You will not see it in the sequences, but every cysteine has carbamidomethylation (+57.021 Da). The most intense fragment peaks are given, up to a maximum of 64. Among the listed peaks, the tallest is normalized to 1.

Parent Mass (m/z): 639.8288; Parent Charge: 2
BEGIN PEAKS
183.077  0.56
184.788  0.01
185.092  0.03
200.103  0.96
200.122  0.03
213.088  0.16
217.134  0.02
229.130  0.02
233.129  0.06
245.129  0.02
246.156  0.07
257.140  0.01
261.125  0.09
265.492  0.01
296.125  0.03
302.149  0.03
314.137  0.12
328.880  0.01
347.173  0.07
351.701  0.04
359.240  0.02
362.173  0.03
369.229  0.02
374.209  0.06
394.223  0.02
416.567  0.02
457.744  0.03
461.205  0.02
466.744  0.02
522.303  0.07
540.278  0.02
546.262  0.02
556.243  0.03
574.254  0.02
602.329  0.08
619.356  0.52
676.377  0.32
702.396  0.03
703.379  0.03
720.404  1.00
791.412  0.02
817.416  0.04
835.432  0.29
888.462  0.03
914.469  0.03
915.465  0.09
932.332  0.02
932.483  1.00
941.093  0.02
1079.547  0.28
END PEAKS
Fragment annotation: 246.156 -> y2 +AR, 359.240 -> y3 +I, 522.303 -> y4 +Y, 619.356 -> y5 +P, 720.404 -> y6 +T, 835.432 -> y7 +D, 932.483 -> y8 +P, 466.744 -> y8^2+, 1079.547 -> y9 +F, 540.278 -> y9^2+, 200.103 -> b2 +AQ, 347.173 -> b3 +F, 229.130 -> y2-NH3, 602.329 -> y5-NH3, 702.396 -> y6-H2O, 703.379 -> y6-NH3, 351.701 -> y6-H2O^2+, 817.416 -> y7-H2O, 914.469 -> y8-H2O, 915.465 -> y8-NH3, 457.744 -> y8-H2O^2+, 183.077 -> b2-NH3, 185.092 -> internal PD-CO, 213.088 -> internal PD, 217.134 -> internal FP-CO, 233.129 -> internal PY-CO, 245.129 -> internal FP, 261.125 -> internal PY, 296.125 -> internal PDT-H2O, 314.137 -> internal PDT, 362.173 -> internal TPY, 374.209 -> internal PYI, 461.205 -> internal FPDT, 574.254 -> internal PDTPY
Matches:
* AQFPDTPYIAR (0.99)
Calculated monoisotopic mass: 1277.6404 Da
Error: +2.0 ppm
Share of listed intensity explained: 90%

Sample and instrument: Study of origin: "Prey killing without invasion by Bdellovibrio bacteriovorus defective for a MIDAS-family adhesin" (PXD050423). Sample conditions: organism: Escherichia coli prey with Bdellovibrio bacteriovorus predator; strain: B. bacteriovorus HD100 Δbd0875 on E. coli S17-1; material: empty bdelloplasts enriched by Percoll gradient; genotype: predator deletion of bd0875 (MIDAS adhesin). Protease for the digest: trypsin. Spectra from Q Exactive, fragmentation method HCD.